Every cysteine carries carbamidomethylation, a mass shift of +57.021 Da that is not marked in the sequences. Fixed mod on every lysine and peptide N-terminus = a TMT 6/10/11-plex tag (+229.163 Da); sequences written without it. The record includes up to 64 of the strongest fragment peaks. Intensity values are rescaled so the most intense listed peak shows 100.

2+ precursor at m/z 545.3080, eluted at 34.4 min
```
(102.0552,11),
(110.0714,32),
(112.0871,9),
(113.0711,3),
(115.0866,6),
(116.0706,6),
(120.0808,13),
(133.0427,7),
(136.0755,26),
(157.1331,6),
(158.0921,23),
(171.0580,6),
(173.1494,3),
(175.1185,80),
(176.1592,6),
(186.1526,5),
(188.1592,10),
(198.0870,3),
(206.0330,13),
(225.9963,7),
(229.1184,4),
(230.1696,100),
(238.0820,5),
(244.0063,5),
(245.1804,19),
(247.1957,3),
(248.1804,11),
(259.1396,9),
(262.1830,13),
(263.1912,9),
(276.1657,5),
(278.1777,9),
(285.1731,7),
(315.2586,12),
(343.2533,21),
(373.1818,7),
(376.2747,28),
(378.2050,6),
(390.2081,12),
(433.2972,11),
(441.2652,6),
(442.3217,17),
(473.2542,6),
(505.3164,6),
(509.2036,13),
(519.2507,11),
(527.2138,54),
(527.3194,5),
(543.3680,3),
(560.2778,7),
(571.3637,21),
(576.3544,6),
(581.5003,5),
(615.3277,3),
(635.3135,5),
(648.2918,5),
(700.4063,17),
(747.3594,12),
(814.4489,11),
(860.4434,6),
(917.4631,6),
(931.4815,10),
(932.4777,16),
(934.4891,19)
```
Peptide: LVEENTR (0.99)
Modified residues: only the fixed ones | Elemental formula: C43[13C]4H81N12[15N]O16 | Backbone bonds with an ion: 6 of 6 | Protein match: TNFAIP3-interacting protein 1 (Tnip1, Q9WUU8) | Position in protein: 28-34 | Organism: Mus musculus | Observed mass: 1088.601 Da | Residues whose order the peaks leave open: none
What each peak is: immonium E = 102.0552, immonium R-NH3 = 112.0871, y1-NH3 = 158.0921, y1 = 175.1185, intact tag = 230.1696, y2-NH3 = 259.1396, y2 = 276.1657, a1 = 315.2586, b1 = 343.2533, y3-NH3 = 373.1818, y3 = 390.2081, b2 = 442.3217, y4 = 519.2507, a3 = 543.3680, b3 = 571.3637, y5 = 648.2918, b4 = 700.4063, y6 = 747.3594, b5 = 814.4489

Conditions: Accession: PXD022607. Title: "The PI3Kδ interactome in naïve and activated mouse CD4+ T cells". Sampled organism(s): Mus musculus. Conditions of this sample: material: CD4+ T cell blasts; extract: streptavidin affinity purification; mixed: p110δ-AviTag vs control pull-down, unstimulated vs TCR-stimulated. The peptides result from digestion with trypsin. Instrument: Q Exactive Plus; fragmentation: HCD.